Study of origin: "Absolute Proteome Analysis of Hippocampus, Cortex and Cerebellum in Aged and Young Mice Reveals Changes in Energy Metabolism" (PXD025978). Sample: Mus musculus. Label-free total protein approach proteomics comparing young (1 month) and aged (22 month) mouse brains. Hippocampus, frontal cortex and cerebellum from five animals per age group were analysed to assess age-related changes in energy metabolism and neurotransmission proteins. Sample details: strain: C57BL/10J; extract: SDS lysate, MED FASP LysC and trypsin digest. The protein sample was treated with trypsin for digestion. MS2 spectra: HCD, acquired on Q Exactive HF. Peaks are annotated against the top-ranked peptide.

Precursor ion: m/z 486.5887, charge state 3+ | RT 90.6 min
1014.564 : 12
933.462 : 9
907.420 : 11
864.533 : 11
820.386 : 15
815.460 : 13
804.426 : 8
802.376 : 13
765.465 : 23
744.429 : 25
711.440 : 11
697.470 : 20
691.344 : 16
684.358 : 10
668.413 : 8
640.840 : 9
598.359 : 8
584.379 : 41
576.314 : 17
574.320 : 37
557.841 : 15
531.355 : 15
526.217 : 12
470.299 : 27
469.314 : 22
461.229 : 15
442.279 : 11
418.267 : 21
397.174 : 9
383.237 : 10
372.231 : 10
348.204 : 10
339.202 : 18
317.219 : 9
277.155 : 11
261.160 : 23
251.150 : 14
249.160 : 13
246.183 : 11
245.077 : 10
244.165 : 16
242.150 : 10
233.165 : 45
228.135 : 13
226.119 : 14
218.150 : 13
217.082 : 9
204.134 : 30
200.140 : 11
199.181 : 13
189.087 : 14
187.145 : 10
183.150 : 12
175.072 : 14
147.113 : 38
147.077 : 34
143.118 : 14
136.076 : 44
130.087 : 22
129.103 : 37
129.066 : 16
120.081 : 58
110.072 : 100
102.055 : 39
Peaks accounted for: y1 (147.113), y2 (218.150), y5 (574.320), y7 (744.429), y8 (815.460), y1-H2O (129.103), y1-NH3 (130.087), y2-H2O (200.140), b4-H2O (397.174), b5-H2O (526.217), a1 (102.055)
Shortlist:
#1 EGLDEVAGIINEAK | 0.90
PTMs: none | Formula: C62H104N16O24 | Theoretical neutral mass: 1456.7409 Da | Precursor error: +2.3 ppm | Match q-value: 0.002 | Protein match: Cytoskeleton-associated protein 5 (Ckap5, A2AGT5) | Location: 879-892 | Protein's organism: Mus musculus | Residues whose order the peaks leave open: E1-V6, G8-I9, I10-E12
Likely interfering peptide: SSEYERIEIPIHIVPHITIGK, 5+, precursor 487.07. Ions: b2 (175.072), y2 (204.134), y3 (317.219), y4 (418.267), y6 (668.413), y7 (765.465), y8 (864.533)